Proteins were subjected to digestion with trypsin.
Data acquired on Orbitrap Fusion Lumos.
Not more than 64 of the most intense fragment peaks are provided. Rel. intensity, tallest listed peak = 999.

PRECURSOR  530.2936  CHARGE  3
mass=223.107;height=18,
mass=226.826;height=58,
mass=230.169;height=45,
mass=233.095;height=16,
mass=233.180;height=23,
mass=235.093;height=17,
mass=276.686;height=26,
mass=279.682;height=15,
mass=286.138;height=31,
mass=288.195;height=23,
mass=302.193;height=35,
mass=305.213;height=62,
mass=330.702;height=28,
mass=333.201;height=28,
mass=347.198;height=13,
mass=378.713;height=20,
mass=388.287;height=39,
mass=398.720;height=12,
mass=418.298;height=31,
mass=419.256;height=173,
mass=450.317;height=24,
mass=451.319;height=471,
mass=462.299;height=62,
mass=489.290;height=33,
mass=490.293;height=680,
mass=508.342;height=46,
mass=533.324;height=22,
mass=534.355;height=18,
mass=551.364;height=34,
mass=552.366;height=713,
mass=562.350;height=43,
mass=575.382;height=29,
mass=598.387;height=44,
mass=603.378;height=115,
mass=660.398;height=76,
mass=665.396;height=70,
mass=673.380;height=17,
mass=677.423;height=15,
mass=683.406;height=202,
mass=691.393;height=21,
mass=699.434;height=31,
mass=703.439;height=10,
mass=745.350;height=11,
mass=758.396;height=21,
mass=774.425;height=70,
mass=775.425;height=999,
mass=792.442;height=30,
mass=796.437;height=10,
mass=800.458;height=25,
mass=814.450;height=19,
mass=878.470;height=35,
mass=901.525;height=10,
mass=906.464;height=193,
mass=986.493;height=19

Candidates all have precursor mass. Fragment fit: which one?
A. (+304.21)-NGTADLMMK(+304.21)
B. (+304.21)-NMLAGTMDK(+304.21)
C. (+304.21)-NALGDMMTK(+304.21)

Option C. How many b and y ions match? 2 for A, 2 for B and 12 for C.

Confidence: 99%
Interpreted peaks:
b5	775.43
y2	552.37
b2	490.29
y1	451.32
y3	683.41
b6	906.46
b1	419.26
b3	603.38
b4	660.40
y3-H2O	665.40
a2	462.30
tag ion	305.21
a6	878.47
int LGD	286.14
a3	575.38
y3-H2O^2+	333.20
y2^2+	276.69
b5-NH3	758.40
y4	814.45
y6	986.49
y2-H2O	534.36
int MT	233.10
y4-H2O^2+	398.72
y4-H2O	796.44